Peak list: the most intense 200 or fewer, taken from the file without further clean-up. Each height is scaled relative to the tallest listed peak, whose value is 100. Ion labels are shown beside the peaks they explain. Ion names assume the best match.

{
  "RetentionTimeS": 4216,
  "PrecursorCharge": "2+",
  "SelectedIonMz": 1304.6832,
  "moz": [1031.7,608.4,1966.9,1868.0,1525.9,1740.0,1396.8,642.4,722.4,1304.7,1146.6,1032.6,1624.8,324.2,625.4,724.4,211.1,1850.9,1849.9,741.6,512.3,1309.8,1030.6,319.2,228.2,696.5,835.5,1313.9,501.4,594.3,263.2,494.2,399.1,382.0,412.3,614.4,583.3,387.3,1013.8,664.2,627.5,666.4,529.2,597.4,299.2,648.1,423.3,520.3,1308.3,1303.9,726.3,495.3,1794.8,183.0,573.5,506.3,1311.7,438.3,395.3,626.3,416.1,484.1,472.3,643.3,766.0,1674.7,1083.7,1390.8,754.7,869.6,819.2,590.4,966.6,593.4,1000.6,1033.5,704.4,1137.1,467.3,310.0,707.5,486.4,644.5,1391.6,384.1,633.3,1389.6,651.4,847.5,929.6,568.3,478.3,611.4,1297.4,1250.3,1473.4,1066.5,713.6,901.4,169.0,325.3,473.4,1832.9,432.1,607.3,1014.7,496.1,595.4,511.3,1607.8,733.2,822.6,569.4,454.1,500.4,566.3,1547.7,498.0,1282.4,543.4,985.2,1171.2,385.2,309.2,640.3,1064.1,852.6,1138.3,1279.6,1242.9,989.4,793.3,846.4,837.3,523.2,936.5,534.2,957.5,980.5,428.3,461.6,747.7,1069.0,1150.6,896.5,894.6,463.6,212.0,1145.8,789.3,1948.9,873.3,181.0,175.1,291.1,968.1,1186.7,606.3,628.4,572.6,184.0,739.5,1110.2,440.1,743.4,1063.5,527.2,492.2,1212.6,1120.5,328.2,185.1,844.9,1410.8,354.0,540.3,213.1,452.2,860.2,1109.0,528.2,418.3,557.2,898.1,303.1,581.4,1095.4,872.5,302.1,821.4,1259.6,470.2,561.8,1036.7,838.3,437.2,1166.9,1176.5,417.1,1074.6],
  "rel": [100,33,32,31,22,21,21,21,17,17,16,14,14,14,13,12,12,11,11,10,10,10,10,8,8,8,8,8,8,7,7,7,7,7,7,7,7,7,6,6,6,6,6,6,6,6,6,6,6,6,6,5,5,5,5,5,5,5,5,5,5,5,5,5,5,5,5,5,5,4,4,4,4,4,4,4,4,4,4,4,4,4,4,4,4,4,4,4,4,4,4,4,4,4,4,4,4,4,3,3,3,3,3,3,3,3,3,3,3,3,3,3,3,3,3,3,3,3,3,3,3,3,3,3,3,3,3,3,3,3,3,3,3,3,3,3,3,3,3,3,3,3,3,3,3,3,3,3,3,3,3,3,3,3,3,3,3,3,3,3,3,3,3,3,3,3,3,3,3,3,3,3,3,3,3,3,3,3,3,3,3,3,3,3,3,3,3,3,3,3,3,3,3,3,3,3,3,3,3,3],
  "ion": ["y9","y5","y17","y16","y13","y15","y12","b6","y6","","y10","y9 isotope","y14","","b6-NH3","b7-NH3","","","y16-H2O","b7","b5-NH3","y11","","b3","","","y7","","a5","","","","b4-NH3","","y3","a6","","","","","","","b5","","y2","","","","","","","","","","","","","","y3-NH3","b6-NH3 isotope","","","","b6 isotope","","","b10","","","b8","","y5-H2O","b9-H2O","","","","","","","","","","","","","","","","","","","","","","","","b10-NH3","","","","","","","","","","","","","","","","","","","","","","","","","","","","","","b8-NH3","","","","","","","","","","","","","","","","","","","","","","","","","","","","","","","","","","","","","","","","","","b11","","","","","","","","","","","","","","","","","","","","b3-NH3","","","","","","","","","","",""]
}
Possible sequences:
  FGNPLLVQDVESYDPVLNPVLNR(+10): very high
Modifications: a heavy SILAC label on R23
Mass error: -2.1 ppm
Explained intensity: 44%
Bonds covered: 16 of 22
Protein match: Cytoplasmic dynein 1 heavy chain 1 (DYNC1H1, Q14204)
Precursor neutral mass: 2607.352 Da
Order taken from the database: F1-N3, P4-L5, P15-V16, P19-V20, N22-R23

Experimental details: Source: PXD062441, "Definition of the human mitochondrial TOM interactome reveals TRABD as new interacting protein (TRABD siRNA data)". Derived from Homo sapiens. Sample conditions: strain: HEK293 Flp-In T-REx; material: whole cell lysate; medium: SILAC DMEM high glucose with 10% dialyzed FBS; time: 72 h after siRNA transfection; silac mix: TRABD siRNA versus non-targeting siRNA. Proteins were cut into peptides with trypsin. Measured on Orbitrap Ascend (HCD). Fragment masses are of low resolution, good to about 0.5 m/z.